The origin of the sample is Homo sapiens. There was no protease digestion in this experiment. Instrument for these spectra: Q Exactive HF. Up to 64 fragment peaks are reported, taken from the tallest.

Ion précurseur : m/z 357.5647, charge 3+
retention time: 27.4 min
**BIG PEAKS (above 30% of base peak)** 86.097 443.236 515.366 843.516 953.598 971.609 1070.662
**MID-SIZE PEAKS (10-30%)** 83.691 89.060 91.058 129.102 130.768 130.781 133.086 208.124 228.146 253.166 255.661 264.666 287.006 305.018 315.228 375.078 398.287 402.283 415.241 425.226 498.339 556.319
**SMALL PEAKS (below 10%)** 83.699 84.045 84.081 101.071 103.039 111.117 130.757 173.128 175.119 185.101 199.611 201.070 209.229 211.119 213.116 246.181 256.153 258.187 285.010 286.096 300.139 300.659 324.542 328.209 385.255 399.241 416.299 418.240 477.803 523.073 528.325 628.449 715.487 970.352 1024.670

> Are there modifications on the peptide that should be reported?
Modifications to report: none.

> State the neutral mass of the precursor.
(m/z − 1.00728) × 3 = 1069.672 Da.

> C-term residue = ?
Valine, i.e. V.

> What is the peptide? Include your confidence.
ARQSIIRKV
Confidence: 99%
Other possibilities: none found

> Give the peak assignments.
{"y_2": 246.18, "y_3": 402.28, "y_4": 515.37, "y_4++": 258.19, "y_5": 628.45, "y_6": 715.49, "b_2": 228.15, "b_4": 443.24, "b_5": 556.32, "b_8": 953.60, "y_3-NH3": 385.26, "y_4-NH3": 498.34, "b_2-NH3": 211.12, "b_4-H2O": 425.23, "b_4-H2O++": 213.12, "a_3": 328.21, "a_4": 415.24, "a_5": 528.33, "IRK internal": 398.29, "imm(Q-NH3)": 84.05, "imm(K-NH3)": 84.08, "imm(L/I)": 86.10, "imm(Q)": 101.07}

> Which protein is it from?
ADP-ribosylation factor-like protein 6-interacting protein 4 (ARL6IP4, Q66PJ3), residues 179 to 187.

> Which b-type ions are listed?
b2, b4, b5 and b8.

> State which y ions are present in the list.
y2, y3, y4, y5 and y6.